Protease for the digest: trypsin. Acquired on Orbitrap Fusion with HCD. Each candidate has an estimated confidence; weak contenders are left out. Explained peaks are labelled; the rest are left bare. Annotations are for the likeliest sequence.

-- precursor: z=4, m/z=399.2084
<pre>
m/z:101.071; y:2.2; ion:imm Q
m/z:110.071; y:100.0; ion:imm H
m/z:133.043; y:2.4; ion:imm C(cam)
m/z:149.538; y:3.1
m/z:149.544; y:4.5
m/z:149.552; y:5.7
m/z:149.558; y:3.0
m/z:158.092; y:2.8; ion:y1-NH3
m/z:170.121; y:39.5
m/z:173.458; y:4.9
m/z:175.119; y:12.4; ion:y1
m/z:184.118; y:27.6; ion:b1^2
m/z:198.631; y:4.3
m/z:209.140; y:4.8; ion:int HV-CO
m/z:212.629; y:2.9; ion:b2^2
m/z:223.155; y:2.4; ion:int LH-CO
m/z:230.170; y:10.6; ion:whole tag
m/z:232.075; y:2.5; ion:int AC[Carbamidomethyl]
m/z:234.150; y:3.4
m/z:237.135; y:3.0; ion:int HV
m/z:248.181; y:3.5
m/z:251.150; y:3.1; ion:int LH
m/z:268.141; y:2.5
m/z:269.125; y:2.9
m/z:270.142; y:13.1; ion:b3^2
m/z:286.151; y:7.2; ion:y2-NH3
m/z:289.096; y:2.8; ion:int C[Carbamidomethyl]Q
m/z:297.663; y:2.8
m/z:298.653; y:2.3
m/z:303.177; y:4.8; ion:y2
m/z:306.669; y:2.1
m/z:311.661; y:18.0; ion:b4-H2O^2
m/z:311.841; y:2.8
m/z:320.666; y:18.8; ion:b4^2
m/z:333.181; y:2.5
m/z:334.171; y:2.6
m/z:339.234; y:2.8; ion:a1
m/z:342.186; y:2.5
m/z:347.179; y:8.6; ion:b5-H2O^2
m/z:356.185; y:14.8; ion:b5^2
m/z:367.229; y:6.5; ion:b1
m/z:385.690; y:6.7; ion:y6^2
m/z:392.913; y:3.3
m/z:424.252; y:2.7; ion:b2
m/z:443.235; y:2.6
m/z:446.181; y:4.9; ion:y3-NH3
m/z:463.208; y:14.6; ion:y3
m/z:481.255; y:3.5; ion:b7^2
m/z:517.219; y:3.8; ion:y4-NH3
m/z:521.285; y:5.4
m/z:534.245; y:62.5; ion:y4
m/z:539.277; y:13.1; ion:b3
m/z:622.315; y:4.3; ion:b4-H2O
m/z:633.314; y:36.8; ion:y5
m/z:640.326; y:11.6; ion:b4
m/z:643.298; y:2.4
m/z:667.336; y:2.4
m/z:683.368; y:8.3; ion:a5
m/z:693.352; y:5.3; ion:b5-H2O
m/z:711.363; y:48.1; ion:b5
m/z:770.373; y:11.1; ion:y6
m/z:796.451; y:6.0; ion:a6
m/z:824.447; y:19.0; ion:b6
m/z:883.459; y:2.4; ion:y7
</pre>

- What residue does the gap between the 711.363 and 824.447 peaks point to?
  Here the gap is 113.084, a match for leucine or isoleucine (L/I) with its residue mass of 113.084.

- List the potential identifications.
  * [TMT6plex]-HGDTALHVAC[Carbamidomethyl]QR, 0.99

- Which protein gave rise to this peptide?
  NF-kappa-B inhibitor epsilon (NFKBIE, O00221), residues 326 to 337.

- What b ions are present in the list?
  b1, b2, b3, b4, b5, b6 and b7.